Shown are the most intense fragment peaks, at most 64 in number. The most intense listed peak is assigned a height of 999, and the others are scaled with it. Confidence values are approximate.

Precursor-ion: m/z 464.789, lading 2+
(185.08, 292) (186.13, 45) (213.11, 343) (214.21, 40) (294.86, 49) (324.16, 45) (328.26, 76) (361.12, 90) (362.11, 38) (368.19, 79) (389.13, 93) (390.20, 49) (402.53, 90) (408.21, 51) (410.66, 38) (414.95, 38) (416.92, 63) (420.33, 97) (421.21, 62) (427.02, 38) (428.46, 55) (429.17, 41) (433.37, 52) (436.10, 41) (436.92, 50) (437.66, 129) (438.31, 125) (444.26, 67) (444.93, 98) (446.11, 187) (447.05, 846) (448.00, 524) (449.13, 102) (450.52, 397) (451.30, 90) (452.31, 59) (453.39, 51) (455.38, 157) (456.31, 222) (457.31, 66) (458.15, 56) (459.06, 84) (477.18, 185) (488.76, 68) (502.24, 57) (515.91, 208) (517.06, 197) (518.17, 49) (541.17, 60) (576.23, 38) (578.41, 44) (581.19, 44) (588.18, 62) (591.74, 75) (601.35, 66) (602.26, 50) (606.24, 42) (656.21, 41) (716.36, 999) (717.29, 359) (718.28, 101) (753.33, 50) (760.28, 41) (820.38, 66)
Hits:
1. IVDVLLEK, 65%
2. LVDVLLEK, 25%
Precursor neutral mass: 927.563 Da
Peak identities (first sequence):
| m/z | ion |
|---|---|
| 185.08 | a2 |
| 213.11 | b2 |
| 328.26 | b3 |
| 389.13 | y3 |
| 502.24 | y4 |
| 601.35 | y5 |
| 716.36 | y6 |
| 717.29 | y6+i |

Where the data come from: The peptides result from digestion with trypsin. Spectra were acquired by CID fragmentation. Fragment masses are of low resolution, good to about 0.5 m/z.